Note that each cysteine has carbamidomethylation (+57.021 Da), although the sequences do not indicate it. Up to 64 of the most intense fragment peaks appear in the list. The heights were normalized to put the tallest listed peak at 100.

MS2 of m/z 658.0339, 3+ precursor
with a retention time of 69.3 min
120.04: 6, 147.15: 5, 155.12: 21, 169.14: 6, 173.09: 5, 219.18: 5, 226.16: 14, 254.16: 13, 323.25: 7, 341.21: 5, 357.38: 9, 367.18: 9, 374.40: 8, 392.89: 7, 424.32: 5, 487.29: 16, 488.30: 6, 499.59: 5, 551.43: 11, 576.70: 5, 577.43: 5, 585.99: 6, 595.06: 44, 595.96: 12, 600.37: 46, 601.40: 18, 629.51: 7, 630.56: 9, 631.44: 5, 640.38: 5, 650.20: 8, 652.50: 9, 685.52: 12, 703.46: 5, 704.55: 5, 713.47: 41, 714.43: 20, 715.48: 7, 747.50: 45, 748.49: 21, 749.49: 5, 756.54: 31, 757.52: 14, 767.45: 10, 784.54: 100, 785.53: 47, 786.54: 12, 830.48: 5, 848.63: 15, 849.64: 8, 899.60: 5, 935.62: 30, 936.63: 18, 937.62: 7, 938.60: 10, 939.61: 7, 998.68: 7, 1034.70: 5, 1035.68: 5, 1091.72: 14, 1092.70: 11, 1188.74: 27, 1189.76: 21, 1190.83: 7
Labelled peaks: y1 (147.15) | b7++ (357.38) | y3 (367.18) | y7++ (374.40) | b8++ (392.89) | b5 (487.29) | b5 isotope (488.30) | y5 (551.43) | y12-H2O++ (585.99) | y12++ (595.06) | b6 (600.37) | b6 isotope (601.40) | y13++ (630.56) | prec-H2O+++ (652.50) | a7 (685.52) | b7 (713.47) | b7 isotope (714.43) | y7 (747.50) | y7 isotope (748.49) | a8 (756.54) | b8-NH3 (767.45) | b8 (784.54) | b8 isotope (785.53) | y8-H2O (830.48) | y8 (848.63) | y8 isotope (849.64) | y19-H2O++ (899.60) | y9 (935.62) | y9 isotope (936.63) | b10 (938.60) | b10 isotope (939.61) | y10 (1034.70) | y11 (1091.72) | y11 isotope (1092.70) | y12 (1188.74) | y12 isotope (1189.76)
Match: RGSADLLAPGVSTPVALGYK
Confidence in the match: 0.99
Could also be: none
Modified residues: none; Elemental formula: C88H146N24O27; Mass error: +0.5 ppm; Intensity explained: 77%; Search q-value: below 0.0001; Source protein: Uncharacterized protein (TGME49_308860, A0A125YYN9); Position in protein: 506-525; Taxon: Toxoplasma gondii; Neutral mass: 1971.080 Da; Stretches of unproven order: R1-D5, P14-V15, A16-L17, G18-Y19

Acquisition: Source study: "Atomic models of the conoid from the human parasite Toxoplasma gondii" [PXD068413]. Organism of origin: Toxoplasma gondii. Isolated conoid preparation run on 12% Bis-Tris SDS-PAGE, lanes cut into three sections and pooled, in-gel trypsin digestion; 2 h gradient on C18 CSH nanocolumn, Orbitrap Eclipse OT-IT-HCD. Digestion enzyme: trypsin. Instrument of acquisition: Orbitrap Eclipse. MS2 resolution: low (0.5 m/z tolerance).